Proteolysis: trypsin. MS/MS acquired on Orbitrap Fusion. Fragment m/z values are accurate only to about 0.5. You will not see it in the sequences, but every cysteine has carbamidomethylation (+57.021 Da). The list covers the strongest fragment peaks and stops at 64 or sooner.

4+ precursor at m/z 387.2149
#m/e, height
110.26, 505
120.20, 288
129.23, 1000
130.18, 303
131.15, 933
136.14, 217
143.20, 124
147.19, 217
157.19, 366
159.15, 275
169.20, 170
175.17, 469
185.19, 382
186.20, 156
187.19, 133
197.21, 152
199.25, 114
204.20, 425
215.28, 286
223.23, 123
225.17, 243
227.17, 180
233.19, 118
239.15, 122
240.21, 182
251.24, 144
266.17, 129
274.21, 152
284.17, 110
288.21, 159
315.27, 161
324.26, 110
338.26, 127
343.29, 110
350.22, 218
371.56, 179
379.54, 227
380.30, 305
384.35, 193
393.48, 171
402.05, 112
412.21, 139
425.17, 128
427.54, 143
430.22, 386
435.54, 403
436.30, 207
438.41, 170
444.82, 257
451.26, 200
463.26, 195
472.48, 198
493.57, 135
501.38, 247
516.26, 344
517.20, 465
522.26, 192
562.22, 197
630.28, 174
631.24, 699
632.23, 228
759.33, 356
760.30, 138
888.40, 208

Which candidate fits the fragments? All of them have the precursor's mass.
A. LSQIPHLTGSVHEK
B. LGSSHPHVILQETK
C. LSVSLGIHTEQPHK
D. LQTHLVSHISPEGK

Which one? D, LQTHLVSHISPEGK.

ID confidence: 0.99
What each peak is:
y1	147.19
y2	204.20
y4	430.22
y5	517.20
y6	630.28
y7(2+)	384.35
b3	343.29
y1-18	129.23
y4-18	412.21
b2-17	225.17
b4-17	463.26
a3 or y3-18	315.27
immonium H	110.26